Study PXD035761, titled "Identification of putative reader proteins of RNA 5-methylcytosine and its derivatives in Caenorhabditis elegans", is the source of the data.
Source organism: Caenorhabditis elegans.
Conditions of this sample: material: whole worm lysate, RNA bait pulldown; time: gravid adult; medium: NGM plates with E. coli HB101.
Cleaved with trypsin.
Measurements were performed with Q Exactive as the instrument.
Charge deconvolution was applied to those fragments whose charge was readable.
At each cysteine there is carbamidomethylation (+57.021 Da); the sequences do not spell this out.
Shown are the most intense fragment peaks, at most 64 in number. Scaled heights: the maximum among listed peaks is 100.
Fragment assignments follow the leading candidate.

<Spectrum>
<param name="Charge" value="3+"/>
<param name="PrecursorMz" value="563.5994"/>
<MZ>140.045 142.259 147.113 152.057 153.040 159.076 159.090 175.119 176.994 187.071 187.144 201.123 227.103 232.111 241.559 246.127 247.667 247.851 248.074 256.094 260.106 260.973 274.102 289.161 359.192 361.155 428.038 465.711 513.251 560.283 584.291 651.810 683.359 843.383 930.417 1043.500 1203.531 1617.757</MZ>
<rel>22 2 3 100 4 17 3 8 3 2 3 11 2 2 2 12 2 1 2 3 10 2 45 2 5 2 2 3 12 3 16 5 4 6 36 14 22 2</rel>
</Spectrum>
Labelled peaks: 159.076 [b2]; 175.119 [y1]; 201.123 [int(LS)]; 232.111 [int(VC-CO)]; 256.094 [b3-H2O]; 260.106 [int(VC)]; 274.102 [b3]; 289.161 [y2]; 361.155 [int(CLS)]; 465.711 [y8++]; 513.251 [y4]; 584.291 [y5]; 651.810 [y11++]; 683.359 [y6]; 843.383 [y7]; 930.417 [y8]; 1043.500 [y9]; 1203.531 [y10]
Peptide candidates:
1. TGDIVCLSCVASHNR, 99%
PTMs: only the fixed ones | Formula: C67H113N23O24S2 | Backbone bonds with an ion: 12 of 14 | Measured neutral mass: 1687.776 Da